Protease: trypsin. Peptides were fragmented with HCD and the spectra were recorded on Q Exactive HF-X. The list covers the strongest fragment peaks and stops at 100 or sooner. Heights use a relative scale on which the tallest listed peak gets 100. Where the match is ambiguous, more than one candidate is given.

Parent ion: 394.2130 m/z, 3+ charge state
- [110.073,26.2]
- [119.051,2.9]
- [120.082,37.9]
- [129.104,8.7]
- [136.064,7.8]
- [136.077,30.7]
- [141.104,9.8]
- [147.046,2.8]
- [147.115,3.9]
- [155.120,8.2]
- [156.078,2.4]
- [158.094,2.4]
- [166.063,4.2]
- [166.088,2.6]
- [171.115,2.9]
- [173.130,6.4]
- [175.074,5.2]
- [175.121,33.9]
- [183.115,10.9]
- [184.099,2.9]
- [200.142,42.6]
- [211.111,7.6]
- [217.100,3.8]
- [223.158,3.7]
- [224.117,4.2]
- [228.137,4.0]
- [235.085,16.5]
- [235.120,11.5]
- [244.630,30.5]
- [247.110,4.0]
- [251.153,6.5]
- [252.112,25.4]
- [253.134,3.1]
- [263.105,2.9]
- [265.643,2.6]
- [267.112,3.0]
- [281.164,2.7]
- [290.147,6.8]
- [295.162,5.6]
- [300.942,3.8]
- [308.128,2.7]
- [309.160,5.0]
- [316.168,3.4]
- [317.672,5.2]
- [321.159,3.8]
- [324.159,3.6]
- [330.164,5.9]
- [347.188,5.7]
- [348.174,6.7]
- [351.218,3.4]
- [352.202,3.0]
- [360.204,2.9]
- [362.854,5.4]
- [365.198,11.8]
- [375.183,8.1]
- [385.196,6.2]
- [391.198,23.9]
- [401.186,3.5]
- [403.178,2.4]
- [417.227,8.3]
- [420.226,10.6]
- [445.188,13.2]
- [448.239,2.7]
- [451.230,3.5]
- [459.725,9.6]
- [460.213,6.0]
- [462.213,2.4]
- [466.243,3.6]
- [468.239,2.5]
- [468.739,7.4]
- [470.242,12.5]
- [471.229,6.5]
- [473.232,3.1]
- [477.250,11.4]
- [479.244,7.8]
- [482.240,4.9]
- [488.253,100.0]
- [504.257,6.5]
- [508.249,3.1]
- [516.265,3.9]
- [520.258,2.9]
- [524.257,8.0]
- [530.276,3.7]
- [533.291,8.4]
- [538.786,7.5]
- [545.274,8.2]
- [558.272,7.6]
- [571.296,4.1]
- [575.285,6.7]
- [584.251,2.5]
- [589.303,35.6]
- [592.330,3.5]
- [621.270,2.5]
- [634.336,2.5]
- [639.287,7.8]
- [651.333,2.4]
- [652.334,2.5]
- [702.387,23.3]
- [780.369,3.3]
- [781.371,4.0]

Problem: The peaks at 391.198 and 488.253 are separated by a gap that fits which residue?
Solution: Difference 97.055, in line with proline (P) (residue mass 97.053).

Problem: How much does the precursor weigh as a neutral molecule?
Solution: 1179.617 Da, found by subtracting 1.00728 from the m/z and multiplying the difference by 3.

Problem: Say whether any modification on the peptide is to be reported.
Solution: None.

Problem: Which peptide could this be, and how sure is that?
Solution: NINHITPTDR
Certainty: 0.99

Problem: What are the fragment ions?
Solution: 110.07 [H immonium], 158.09 [y1-NH3], 175.12 [y1], 200.14 [a2], 211.11 [b2-NH3], 223.16 [int HI-CO], 224.12 [int NH-CO], 228.14 [b2], 244.63 [y4++], 251.15 [int HI], 252.11 [int NH], 290.15 [y2], 347.19 [b6++], 352.20 [int HIT], 365.20 [int INH], 391.20 [y3], 420.23 [y7++], 462.21 [b4-NH3], 466.24 [int NHIT], 468.24 [y8-H2O++], 468.74 [y8-NH3++], 470.24 [y4-H2O], 471.23 [y4-NH3], 477.25 [y8++], 479.24 [b4], 488.25 [y4], 571.30 [y5-H2O], 589.30 [y5], 592.33 [b5], 702.39 [y6]
Probably mixed in: YPHEFSGGQR, charge 3, m/z 393.19; its peaks: 360.20 [y3], 417.23 [y4], 504.26 [y5], 651.33 [y6], 780.37 [y7]